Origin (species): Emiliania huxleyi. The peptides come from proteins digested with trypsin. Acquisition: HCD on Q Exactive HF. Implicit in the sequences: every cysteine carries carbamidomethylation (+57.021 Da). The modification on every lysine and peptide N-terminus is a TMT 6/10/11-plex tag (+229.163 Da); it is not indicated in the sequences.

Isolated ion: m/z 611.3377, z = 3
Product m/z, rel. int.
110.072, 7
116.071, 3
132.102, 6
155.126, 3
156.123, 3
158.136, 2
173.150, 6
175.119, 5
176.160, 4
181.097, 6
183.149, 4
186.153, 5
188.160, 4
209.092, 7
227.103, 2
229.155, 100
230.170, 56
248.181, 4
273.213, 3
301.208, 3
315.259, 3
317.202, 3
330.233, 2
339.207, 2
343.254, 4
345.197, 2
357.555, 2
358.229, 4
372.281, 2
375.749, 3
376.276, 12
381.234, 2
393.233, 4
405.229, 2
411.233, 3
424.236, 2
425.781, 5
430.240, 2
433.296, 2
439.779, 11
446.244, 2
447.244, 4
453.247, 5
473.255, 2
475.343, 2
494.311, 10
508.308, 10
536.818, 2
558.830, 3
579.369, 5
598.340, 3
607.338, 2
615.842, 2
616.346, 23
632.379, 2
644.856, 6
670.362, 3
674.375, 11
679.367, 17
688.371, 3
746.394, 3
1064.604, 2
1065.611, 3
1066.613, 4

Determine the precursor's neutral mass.
1830.991 Da, obtained as 3 × (m/z − 1.00728).

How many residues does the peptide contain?
12 residues.

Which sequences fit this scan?
YKQHTDGSVEPL (99%)

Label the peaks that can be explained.
132.102 -> y1; 229.155 -> y2; 393.233 -> b1; 375.749 -> b2²⁺; 439.779 -> b3²⁺; 508.308 -> b4²⁺; 558.830 -> b5²⁺; 616.346 -> b6²⁺; 644.856 -> b7²⁺; 688.371 -> b8²⁺; 607.338 -> b6-H2O²⁺; 679.367 -> b8-H2O²⁺; 209.092 -> int(EP-H2O); 227.103 -> int(EP); 110.072 -> immonium H; 230.170 -> cleaved tag